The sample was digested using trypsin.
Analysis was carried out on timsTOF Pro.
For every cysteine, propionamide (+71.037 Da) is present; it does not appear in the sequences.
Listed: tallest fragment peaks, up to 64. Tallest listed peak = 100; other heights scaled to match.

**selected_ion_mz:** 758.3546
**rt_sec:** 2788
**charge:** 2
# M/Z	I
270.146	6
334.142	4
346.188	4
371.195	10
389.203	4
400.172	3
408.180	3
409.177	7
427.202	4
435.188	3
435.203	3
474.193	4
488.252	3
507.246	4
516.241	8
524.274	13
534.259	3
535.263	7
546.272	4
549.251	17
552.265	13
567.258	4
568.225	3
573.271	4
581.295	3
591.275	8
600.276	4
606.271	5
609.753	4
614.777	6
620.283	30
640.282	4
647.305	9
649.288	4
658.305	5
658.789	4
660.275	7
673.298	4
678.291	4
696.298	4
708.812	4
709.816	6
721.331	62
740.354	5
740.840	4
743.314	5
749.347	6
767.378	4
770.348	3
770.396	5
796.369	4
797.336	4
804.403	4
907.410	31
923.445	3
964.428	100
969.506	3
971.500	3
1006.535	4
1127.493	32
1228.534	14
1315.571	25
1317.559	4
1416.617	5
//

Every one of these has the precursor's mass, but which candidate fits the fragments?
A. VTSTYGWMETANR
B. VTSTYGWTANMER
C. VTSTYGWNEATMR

B, VTSTYGWTANMER. b and y ions matched in the spectrum: 11 for A, 14 for B and 11 for C.

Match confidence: firm, 99%
Fragment assignments: b(3)-H2O+ = 270.146 | b(4)-H2O+ = 371.195 | b(4)+ = 389.203 | y(3)+ = 435.203 | a(5)+ = 524.274 | b(5)-H2O+ = 534.259 | y(4)+ = 549.251 | b(5)+ = 552.265 | b(6)-H2O+ = 591.275 | y(10)++ = 614.777 | y(5)+ = 620.283 | y(11)-H2O++ = 649.288 | y(12)++ = 708.812 | y(6)+ = 721.331 | precursor-H2O++ = 749.347 | y(7)+ = 907.410 | y(8)+ = 964.428 | y(9)+ = 1127.493 | y(10)+ = 1228.534 | y(11)+ = 1315.571 | y(12)+ = 1416.617